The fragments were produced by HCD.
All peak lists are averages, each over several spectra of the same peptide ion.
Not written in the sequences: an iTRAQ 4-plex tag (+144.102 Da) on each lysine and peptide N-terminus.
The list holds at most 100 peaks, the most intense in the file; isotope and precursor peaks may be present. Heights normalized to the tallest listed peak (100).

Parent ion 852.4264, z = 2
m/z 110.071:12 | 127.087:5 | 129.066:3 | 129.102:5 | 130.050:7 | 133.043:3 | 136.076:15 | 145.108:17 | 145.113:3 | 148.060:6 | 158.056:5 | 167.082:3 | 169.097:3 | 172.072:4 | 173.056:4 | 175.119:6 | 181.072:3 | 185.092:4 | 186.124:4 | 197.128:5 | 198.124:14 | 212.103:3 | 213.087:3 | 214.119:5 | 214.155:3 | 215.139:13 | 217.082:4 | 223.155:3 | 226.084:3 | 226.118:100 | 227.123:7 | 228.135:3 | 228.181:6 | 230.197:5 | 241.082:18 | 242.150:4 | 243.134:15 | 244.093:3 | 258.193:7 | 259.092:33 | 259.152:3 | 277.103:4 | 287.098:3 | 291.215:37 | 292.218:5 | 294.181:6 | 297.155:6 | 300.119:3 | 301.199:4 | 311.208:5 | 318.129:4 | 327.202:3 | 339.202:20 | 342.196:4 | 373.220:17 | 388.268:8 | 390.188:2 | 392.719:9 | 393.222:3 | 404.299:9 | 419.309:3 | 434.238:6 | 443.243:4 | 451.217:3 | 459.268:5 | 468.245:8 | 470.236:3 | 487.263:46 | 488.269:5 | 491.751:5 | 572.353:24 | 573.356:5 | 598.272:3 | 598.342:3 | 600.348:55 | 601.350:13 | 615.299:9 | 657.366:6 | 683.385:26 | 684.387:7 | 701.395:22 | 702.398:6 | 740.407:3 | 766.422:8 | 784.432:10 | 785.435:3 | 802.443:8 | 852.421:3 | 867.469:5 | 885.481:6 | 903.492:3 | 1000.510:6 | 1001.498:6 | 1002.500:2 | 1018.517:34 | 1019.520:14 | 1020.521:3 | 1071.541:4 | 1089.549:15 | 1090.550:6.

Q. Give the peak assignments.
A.
y1-18	130.05
cleaved tag	145.11
y1	148.06
a1	230.20
b1	258.19
y2-18	259.09
y2	277.10
internal-APQ	297.16
internal-TTD-18	300.12
internal-TTD	318.13
internal-PQI	339.20
b2	373.22
y3	390.19
a3	459.27
internal-PQIE	468.25
b3-17	470.24
b3	487.26
b3 isotope	488.27
a4	572.35
a4 isotope	573.36
y5-17	598.27
b4	600.35
b4 isotope	601.35
y5	615.30
b5-18	683.39
b5-18 isotope	684.39
b5	701.40
b5 isotope	702.40
b6-18	784.43
b6-18 isotope	785.44
b6	802.44
precursor^2+	852.42
b7-18	885.48
b7	903.49
b8-18	1000.51
b8-17	1001.50
b8-17 isotope	1002.50
b8	1018.52
b8 isotope	1019.52
b8 2nd isotope	1020.52
b9-18	1071.54
b9	1089.55
b9 isotope	1090.55

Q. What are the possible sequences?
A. IDNLTTTDAPQIEE (prob. 99%)

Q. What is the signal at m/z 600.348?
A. Peak at m/z 600.348, assigned b4: the first 4 residues (IDNL), charge 1+.

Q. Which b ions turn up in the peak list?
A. b1, b2, b3, b4, b5, b6, b7, b8 and b9.